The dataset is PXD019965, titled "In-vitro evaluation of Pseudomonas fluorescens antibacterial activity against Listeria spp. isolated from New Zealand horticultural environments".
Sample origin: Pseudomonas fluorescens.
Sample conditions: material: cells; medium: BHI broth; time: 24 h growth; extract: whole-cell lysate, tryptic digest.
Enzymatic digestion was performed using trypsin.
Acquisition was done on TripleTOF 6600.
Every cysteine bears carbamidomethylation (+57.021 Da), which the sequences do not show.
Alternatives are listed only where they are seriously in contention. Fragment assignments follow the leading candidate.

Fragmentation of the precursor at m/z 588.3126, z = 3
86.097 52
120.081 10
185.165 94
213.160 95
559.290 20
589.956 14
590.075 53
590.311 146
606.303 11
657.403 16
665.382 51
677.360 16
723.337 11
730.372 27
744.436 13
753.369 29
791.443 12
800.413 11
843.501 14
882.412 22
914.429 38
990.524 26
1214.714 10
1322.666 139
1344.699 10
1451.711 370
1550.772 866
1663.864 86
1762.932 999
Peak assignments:
86.097	immonium L/I
120.081	immonium F
185.165	a2+
213.160	b2+
606.303	y5+
753.369	y6+
882.412	y7+
1322.666	y11+
1451.711	y12+
1550.772	y13+
1663.864	y14+
1762.932	parent+
Candidate: VLVEGQRVEFSVMNR
Probability: 99%
Chemical formula: C76H127N23O23S; Explained intensity: 85%; Bond coverage: 7 of 14; Neutral mass: 1761.916 Da; Stretches of unproven order: G5-V8, S11-R15